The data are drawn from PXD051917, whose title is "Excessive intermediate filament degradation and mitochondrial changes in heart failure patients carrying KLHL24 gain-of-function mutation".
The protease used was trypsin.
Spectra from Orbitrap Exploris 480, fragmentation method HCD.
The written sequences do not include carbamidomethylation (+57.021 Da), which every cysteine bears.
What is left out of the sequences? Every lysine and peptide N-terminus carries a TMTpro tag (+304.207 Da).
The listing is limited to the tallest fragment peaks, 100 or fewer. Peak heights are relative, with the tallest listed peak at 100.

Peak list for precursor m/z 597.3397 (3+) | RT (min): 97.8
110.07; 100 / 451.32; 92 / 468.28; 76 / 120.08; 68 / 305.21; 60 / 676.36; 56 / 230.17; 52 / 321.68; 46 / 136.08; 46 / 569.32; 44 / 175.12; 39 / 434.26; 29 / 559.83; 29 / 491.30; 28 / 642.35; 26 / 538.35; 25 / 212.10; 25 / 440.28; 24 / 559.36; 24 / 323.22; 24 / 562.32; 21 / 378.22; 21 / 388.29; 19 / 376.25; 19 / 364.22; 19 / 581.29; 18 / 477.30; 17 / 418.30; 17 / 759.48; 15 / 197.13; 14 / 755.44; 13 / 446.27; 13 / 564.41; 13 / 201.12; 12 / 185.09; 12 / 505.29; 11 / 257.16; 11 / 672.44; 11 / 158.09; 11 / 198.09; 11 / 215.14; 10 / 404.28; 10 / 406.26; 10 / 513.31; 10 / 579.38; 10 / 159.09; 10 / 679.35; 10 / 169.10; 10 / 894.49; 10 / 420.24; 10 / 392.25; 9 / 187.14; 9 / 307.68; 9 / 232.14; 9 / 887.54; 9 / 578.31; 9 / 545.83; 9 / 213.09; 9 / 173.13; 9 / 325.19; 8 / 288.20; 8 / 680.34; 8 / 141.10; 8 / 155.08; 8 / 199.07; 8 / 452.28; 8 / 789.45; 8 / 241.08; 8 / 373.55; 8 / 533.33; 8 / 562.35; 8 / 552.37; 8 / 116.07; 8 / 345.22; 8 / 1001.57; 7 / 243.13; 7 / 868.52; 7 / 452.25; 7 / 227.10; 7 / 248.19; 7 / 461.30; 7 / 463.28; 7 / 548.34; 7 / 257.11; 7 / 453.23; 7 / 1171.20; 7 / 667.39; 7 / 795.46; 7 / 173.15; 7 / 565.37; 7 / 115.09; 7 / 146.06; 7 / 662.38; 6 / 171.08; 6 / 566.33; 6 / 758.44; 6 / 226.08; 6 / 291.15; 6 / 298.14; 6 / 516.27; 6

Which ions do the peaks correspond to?
175.12 (y1) | 232.14 (y2) | 345.22 (y3) | 446.27 (y4) | 559.36 (y5) | 672.44 (y6) | 759.48 (y7) | 887.54 (y8) | 1001.57 (y9) | 434.26 (b1) | 505.29 (b2) | 562.32 (b3) | 676.36 (b4) | 789.45 (b5) | 158.09 (y1-NH3) | 406.26 (a1) | 477.30 (a2) | 305.21 (tag ion)

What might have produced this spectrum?
EAGNINQSLLTLGR
How sure: 99%
Other candidates: n/a

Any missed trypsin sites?
Count: 0.

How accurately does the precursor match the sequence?
Calc. m/z 597.3412, error -2.6 ppm.